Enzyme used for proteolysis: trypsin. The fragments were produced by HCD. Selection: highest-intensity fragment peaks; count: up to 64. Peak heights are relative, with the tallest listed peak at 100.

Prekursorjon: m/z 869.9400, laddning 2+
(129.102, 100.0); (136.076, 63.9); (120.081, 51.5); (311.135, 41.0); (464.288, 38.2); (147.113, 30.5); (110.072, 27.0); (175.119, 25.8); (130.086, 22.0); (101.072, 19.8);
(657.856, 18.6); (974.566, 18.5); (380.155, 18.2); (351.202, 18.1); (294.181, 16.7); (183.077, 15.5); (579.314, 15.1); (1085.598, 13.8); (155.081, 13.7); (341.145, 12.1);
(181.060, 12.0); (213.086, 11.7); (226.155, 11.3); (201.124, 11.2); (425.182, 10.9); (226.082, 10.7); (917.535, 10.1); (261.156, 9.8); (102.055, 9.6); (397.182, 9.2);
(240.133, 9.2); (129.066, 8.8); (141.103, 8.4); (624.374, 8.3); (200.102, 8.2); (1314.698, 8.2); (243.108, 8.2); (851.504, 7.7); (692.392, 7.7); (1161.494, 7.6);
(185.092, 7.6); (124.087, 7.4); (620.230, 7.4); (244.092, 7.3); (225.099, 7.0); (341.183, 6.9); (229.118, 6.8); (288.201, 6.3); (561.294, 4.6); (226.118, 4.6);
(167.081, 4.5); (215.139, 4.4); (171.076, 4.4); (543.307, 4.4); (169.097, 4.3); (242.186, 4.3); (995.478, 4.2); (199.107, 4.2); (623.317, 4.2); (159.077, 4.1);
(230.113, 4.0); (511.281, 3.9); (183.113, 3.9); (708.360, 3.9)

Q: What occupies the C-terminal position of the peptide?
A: K = lysine.

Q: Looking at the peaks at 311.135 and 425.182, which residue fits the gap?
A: The residue matching the gap of 114.047 is asparagine (N), residue mass 114.043.

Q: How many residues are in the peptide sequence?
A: It has 16 residues.

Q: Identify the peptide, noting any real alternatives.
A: (-17.03)-QAQNPDQGPKLDLGFK
Assignment confidence: almost certain, 99%

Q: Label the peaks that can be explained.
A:
101.072,immonium Q
120.081,immonium F
129.102,y_1-H2O
130.086,y_1-NH3
147.113,y_1
155.081,a_2
183.077,b_2
185.092,PD-CO internal
200.102,AQ internal
201.124,LD-CO internal
213.086,PD internal
226.155,PK internal
229.118,LD internal
242.186,KL internal
243.108,QN internal
244.092,DQ internal
294.181,y_2
311.135,b_3
341.145,PDQ internal
351.202,y_3
397.182,a_4
425.182,b_4
464.288,y_4
543.307,y_10-NH3(2+)
579.314,y_5
620.230,b_6-NH3
623.317,PDQGPK internal
624.374,PKLDLG internal
657.856,y_12(2+)
692.392,y_6
917.535,y_8
974.566,y_9
1085.598,y_10-NH3
1314.698,y_12

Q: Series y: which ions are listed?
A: y1, y2, y3, y4, y5, y6, y8, y9 and y12.

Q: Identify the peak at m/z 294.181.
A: Peak m/z 294.181 -> y_2: the last 2 residues (FK), charge 1+.

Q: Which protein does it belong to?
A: Adaptin ear-binding coat-associated protein 2 (NECAP2, Q9NVZ3), residues 138 to 153.